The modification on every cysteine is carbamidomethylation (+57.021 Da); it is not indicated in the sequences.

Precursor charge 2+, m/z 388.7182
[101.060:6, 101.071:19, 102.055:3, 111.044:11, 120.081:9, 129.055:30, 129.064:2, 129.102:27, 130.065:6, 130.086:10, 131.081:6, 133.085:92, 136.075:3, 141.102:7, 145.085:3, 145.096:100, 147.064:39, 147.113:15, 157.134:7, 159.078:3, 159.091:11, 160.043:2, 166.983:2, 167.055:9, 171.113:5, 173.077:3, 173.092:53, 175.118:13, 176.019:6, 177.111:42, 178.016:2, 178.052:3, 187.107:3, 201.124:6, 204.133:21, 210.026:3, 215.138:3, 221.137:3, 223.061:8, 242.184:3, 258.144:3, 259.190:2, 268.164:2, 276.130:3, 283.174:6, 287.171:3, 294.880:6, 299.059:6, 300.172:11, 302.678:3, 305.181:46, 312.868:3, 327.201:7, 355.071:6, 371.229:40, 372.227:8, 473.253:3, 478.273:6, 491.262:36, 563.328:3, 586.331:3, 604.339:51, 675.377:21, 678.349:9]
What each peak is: 129.102 [y1-H2O] | 130.086 [y1-NH3] | 131.081 [int TG-CO] | 145.096 [a2] | 147.113 [y1] | 159.078 [int TG] | 159.091 [W immonium] | 173.092 [b2] | 187.107 [y2-NH3] | 204.133 [y2] | 268.164 [b3-H2O] | 287.171 [y3-H2O] | 300.172 [int LW] | 302.678 [y5++] | 305.181 [y3] | 473.253 [y4-H2O] | 491.262 [y4] | 586.331 [y5-H2O] | 604.339 [y5] | 675.377 [y6]
Proposed peptide: TALWTGK - 0.99
PTMs: none
Chemical formula: C36H57N9O10
Precursor mass error: -1.3 ppm
Bond coverage: 6 of 6
From protein: Uncharacterized protein YrkC (yrkC, P54430)
Protein positions: 77-83

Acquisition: Organism: Bacillus subtilis. Sample details: strain: NCIB3610. Proteins were proteolysed with trypsin. Mass spectrometer: Q Exactive.